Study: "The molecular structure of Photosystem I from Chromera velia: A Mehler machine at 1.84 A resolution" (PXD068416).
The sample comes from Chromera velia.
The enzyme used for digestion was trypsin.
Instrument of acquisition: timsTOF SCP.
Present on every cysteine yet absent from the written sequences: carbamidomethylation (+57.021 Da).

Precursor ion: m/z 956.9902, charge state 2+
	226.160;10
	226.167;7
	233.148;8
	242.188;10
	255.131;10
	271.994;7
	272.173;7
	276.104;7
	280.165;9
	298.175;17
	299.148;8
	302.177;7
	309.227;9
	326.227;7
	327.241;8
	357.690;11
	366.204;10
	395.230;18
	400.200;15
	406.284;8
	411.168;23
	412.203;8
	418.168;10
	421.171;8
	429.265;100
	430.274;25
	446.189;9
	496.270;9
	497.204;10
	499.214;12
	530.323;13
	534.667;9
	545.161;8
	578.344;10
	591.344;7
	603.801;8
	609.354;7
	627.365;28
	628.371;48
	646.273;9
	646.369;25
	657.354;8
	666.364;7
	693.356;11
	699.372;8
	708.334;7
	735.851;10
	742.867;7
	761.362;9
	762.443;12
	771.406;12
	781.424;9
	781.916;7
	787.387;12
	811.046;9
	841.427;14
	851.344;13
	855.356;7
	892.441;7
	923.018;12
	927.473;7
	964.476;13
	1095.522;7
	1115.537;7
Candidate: IKTFSDFFQGDPTPVTL
Estimated confidence: 0.55
Other candidates: anything else, 0.45
Ions assigned:
  233.148 y2
  429.265 y4
  530.323 y5
  627.365 y6
  927.473 y9
  242.188 b2
  742.867 b13(2+)
  609.354 y6-H2O
  781.424 y8-H2O
  280.165 int TPV-H2O
  298.175 int TPV
  395.230 int PTPV
  497.204 int FSDF